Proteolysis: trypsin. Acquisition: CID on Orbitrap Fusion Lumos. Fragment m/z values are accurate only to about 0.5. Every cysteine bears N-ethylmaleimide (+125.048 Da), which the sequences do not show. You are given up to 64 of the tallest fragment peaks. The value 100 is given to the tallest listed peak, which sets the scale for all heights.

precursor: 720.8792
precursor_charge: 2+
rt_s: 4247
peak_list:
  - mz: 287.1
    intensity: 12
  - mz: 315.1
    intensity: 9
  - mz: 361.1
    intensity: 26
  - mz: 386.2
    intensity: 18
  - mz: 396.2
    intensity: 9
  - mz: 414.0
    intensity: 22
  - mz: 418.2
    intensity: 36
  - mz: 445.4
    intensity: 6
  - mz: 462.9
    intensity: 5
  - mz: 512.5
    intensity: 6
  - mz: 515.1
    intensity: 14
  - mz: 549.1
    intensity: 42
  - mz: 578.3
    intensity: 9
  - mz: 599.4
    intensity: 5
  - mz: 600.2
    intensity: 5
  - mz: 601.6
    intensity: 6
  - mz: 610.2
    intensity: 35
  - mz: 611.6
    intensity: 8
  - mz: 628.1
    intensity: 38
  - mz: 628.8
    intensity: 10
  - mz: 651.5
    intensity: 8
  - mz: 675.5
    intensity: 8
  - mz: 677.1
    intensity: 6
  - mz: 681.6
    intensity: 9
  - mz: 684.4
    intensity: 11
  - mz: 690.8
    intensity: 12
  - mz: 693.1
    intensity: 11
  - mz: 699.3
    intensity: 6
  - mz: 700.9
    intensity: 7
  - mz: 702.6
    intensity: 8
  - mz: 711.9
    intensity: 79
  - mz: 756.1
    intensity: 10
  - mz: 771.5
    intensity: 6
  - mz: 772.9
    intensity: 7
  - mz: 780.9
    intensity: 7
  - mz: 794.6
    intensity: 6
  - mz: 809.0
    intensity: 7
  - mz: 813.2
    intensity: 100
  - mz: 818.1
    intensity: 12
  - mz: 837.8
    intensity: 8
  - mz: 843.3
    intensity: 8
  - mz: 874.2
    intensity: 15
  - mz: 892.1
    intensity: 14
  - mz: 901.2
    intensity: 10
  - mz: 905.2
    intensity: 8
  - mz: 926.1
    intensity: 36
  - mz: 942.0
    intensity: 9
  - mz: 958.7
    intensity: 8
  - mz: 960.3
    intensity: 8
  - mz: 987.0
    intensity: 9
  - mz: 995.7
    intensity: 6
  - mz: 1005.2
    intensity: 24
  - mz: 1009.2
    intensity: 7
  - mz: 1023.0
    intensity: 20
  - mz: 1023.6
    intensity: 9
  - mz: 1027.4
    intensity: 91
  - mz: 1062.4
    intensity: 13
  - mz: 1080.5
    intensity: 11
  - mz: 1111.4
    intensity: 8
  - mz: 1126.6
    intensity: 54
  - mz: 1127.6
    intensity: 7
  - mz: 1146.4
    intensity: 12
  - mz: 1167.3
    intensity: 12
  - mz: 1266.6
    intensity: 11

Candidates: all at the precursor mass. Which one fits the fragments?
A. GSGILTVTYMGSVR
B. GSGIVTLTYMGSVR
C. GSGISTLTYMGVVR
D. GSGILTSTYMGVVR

Select B (GSGIVTLTYMGSVR). Ion matches (b and y): 13 for A, 17 for B, 4 for C and 4 for D.

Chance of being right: 99%
What each peak is:
m/z 361.1: y3 +SVR
m/z 418.2: y4 +G
m/z 549.1: y5 +M
m/z 813.2: y7 +TY
m/z 926.1: y8 +L
m/z 1027.4: y9 +T
m/z 1126.6: y10 +V
m/z 315.1: b4
m/z 414.0: b5 +V
m/z 515.1: b6 +T
m/z 628.1: b7 +L
m/z 892.1: b9 +TY
m/z 1080.5: b11 +MG
m/z 1167.3: b12 +S
m/z 1266.6: b13 +V
m/z 1009.2: y9-H2O
m/z 396.2: b5-H2O
m/z 610.2: b7-H2O
m/z 874.2: b9-H2O
m/z 1005.2: b10-H2O
m/z 1062.4: b11-H2O
m/z 287.1: a4
m/z 386.2: a5
m/z 600.2: a7
m/z 711.9: p-H2O^2+
m/z 1127.6: y10 isotope